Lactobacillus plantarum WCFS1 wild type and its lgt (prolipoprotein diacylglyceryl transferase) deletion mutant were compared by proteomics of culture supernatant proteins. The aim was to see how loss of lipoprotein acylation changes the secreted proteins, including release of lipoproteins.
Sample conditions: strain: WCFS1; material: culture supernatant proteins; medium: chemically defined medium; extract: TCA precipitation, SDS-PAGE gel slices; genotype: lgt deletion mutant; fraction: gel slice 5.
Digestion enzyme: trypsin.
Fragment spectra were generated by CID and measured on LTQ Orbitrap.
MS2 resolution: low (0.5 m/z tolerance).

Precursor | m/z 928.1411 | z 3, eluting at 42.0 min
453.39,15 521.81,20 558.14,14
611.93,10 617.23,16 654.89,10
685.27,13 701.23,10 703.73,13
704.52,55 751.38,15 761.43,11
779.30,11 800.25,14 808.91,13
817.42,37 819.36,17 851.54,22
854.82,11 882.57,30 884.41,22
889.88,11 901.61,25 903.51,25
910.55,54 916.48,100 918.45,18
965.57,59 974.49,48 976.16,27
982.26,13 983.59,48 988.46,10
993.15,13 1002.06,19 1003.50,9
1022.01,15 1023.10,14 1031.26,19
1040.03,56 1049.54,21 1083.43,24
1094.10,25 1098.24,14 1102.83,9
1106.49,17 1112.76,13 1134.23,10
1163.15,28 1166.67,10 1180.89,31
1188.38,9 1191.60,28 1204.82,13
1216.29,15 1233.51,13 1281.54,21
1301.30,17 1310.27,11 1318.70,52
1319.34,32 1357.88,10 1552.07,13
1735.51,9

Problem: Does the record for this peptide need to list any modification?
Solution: The answer is no.

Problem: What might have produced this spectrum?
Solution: DPSTGLNLFNSNKLDFTTLSNEQVK (0.99)

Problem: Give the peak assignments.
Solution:
617.23 y5
685.27 b7
704.52 y6
751.38 b14 2+
808.91 b15 2+
817.42 y7
819.36 y14 2+
882.57 b16 2+
889.88 y24 3+
910.55 y16-H2O 2+
918.45 y8
974.49 b18-H2O 2+
983.59 b18 2+
993.15 y17 2+
1040.03 b19 2+
1049.54 y18 2+
1083.43 b20 2+
1106.49 y19 2+
1163.15 y20 2+
1166.67 y10
1191.60 y21 2+
1281.54 y11
1318.70 b24 2+

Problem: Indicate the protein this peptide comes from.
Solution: Oligopeptide ABC transporter, substrate binding protein (oppA, F9UN51), residues 250 to 274.